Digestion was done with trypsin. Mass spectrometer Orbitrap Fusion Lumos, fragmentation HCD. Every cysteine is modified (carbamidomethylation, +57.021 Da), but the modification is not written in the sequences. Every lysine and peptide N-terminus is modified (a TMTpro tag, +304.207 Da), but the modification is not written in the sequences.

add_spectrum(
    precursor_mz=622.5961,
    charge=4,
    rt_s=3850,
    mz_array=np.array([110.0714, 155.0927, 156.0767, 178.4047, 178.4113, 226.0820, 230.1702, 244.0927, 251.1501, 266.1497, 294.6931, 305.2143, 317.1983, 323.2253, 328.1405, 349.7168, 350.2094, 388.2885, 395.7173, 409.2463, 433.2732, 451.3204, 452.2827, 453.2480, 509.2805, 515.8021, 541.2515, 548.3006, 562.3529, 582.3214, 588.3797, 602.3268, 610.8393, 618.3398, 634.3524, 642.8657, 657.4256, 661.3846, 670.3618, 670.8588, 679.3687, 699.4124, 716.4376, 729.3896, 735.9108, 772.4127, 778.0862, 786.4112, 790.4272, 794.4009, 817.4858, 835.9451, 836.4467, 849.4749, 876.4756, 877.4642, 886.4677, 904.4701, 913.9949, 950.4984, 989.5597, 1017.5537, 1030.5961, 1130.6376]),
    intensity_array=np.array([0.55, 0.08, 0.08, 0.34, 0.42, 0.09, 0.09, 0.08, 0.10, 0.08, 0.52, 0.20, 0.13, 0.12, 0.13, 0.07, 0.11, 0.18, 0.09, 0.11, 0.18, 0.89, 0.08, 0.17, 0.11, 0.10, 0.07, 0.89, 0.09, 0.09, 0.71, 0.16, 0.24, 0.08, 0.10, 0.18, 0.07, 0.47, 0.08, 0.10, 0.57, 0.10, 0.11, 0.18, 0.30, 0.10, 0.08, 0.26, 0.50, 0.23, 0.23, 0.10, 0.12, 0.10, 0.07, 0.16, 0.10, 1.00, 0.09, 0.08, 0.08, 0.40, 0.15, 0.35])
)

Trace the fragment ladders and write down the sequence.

The precursor sits at m/z 622.5961 with charge 4+, so the neutral mass is 2486.355 Da.

The y ions, taken from the C-terminus, build up from water plus a proton (19.018):
y1 451.3204: +432.3026 = K(+304.21)
y2 588.3797: +137.0593 = H
y3 716.4376: +128.0579 = Q
y4 817.4858: +101.0482 = T
y6 1030.5961: +213.1103 = a gap that fits G + R, or N + V (order open)
Beyond the last y ion, up to the whole peptide (MH+): 1456.77 = an unassigned stretch

b series, N-terminal end first, starting from the mass of a proton (1.007):
b1 433.2732: +432.2659 = Q with the terminal +304.21
b2 548.3006: +115.0274 = D
b3 661.3846: +113.0840 = L/I
b4 790.4272: +129.0426 = E
b5 904.4701: +114.0429 = N
b6 1017.5537: +113.0836 = L/I
b7 1130.6376: +113.0839 = L/I

b 1130.6376 plus y 1030.5961 differs from the neutral mass plus two protons by 327.14 = an unassigned stretch

Reading, N- to C-terminus: QDLENLL{327.14}{213.1103}TQHK (unresolved stretches are given as masses). Read L as L or I.

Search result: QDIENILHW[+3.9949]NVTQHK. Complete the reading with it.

The gap of 327.14 is HW[+3.9949], calculated 327.133.
The gap of 213.1103 is NV, calculated 213.111.
The peptide's calculated mass is 2486.353 Da.

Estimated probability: 90%
Peak assignments: b5 904.4701 | b2 548.3006 | y1 451.3204 | y2 588.3797 | y8 2+ 679.3687 | Imm-H 110.0714 | y2 2+ 294.6931 | b4 790.4272 | b3 661.3846 | b6 1017.5537 | b7 1130.6376 | y9 2+ 735.9108 | b10 2+ 786.4112 | y7 2+ 610.8393 | y4 817.4858 | tag ion 305.2143 | b9 2+ 729.3896 | b1 433.2732 | y8 3+ 453.2480 | b12-H2O 2+ 877.4642 | y7-NH3 2+ 602.3268 | y6 1030.5961 | int. HW[+3.9949] 328.1405 | b11 2+ isotope 836.4467 | y4 2+ 409.2463 | y3 716.4376 | y3-NH3 2+ 350.2094 | y3-NH3 699.4124 | b8 2+ 634.3524 | int. LH 251.1501 | b11 2+ 835.9451 | y6 2+ 515.8021 | b4-H2O 772.4127 | b12 2+ 886.4677 | y11 2+ 849.4749 | y8-NH3 2+ 670.8588 | int. EN-H2O 226.0820 | y12 2+ 913.9949 | prec-NH3 4+ 618.3398 | a6 989.5597 | y8-H2O 2+ 670.3618 | b13 2+ 950.4984 | int. EN 244.0927 | int. HW[+3.9949]NV 541.2515 | a5 876.4756